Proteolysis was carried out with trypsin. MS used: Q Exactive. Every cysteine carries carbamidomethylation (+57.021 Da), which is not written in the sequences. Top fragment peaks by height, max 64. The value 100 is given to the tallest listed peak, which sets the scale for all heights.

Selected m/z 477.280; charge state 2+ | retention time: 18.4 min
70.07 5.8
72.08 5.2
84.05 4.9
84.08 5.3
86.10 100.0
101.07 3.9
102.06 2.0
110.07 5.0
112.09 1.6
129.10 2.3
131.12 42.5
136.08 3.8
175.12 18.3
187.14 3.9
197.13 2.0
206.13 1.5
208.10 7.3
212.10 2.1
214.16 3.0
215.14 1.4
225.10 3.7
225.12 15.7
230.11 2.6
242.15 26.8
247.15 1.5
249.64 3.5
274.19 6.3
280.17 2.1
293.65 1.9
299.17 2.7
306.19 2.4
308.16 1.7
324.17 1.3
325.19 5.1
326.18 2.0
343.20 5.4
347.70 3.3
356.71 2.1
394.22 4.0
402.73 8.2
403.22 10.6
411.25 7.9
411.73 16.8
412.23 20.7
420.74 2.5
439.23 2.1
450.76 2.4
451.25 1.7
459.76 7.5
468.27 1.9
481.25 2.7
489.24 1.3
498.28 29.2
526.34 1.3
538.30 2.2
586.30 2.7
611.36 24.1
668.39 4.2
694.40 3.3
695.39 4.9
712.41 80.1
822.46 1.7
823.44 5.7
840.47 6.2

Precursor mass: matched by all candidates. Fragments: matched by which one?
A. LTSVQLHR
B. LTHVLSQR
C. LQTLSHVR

C, namely LQTLSHVR.

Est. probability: 99%
Fragment ions:
* 72.08 = Imm-V
* 84.05 = Imm-Q-17
* 86.10 = Imm-L/I
* 101.07 = Imm-Q
* 110.07 = Imm-H
* 112.09 = Imm-R-17
* 175.12 = y1
* 187.14 = TL-28 internal
* 197.13 = TL-18 internal
* 212.10 = QT-18 internal
* 214.16 = a2
* 215.14 = TL internal
* 225.10 = SH internal
* 225.12 = b2-17
* 230.11 = QT internal
* 242.15 = b2
* 249.64 = y4^2+
* 274.19 = y2
* 306.19 = y5^2+
* 324.17 = SHV internal
* 325.19 = b3-18
* 343.20 = b3
* 347.70 = y6-18^2+
* 356.71 = y6^2+
* 394.22 = y3-17
* 411.25 = y3
* 411.73 = y7-18^2+
* 412.23 = y7-17^2+
* 420.74 = y7^2+
* 439.23 = TLSH internal
* 468.27 = precursor-18^2+
* 481.25 = y4-17
* 498.28 = y4
* 611.36 = y5
* 694.40 = y6-18
* 695.39 = y6-17
* 712.41 = y6
* 822.46 = y7-18
* 823.44 = y7-17
* 840.47 = y7